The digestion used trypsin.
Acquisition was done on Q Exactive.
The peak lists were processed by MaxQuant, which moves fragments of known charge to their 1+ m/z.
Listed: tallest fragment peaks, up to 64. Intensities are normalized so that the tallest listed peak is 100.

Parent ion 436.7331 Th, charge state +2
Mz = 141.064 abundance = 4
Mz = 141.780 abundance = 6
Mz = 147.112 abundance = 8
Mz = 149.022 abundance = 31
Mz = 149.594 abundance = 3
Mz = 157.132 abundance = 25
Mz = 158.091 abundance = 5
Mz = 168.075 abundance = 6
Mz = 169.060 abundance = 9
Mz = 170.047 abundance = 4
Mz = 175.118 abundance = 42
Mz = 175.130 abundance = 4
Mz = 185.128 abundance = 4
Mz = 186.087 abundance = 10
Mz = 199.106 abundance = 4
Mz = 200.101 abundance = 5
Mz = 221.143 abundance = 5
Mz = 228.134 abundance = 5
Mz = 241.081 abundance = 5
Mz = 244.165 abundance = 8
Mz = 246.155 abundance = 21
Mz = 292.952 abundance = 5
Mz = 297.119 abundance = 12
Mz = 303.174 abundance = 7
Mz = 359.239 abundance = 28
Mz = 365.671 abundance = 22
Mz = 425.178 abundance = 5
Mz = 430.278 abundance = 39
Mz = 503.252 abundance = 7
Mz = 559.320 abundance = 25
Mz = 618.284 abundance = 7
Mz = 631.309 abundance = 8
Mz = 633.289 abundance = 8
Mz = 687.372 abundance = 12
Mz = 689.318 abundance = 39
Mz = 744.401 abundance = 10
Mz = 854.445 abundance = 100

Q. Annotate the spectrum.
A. 175.118 is y1, 246.155 is y2, 359.239 is y3, 430.278 is y4, 559.320 is y5, 687.372 is y6, 744.401 is y7, 186.087 is b2, 168.075 is b2-H2O, 169.060 is b2-NH3, 297.119 is b3-NH3, 425.178 is b4-H2O, 158.091 is a2, 157.132 is int. AL-CO, 185.128 is int. AL

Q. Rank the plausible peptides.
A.
1. QGQEALAR: firm, 99%

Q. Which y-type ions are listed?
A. y1, y2, y3, y4, y5, y6 and y7.